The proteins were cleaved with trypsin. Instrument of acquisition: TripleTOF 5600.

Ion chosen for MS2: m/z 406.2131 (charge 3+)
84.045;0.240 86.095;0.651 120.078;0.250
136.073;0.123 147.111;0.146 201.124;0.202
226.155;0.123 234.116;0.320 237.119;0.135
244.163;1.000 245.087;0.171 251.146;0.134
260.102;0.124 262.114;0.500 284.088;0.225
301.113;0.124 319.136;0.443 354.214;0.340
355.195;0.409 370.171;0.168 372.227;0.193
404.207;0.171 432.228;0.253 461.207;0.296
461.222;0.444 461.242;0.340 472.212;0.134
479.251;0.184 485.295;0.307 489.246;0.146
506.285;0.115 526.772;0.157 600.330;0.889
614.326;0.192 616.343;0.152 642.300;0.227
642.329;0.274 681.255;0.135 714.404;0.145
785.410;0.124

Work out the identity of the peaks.
| m/z | ion |
|---|---|
| 244.163 | y2 |
| 600.330 | y5 |
| 86.095 | L/I immonium |
| 262.114 | b2 |
| 319.136 | b3 |
| 355.195 | y3-NH3 |
| 485.295 | y4 |
| 432.228 | b4 |
| 120.078 | F immonium |
| 84.045 | Q-NH3 immonium |
| 372.227 | y3 |
| 245.087 | b2-NH3 |
| 147.111 | y1 |
| 489.246 | b5 |
| 472.212 | b5-NH3 |
| 301.113 | int. GQD |
| 785.410 | y7 |
| 226.155 | y2-H2O |

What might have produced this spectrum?
* NFGIGQDIQPK: high, 99%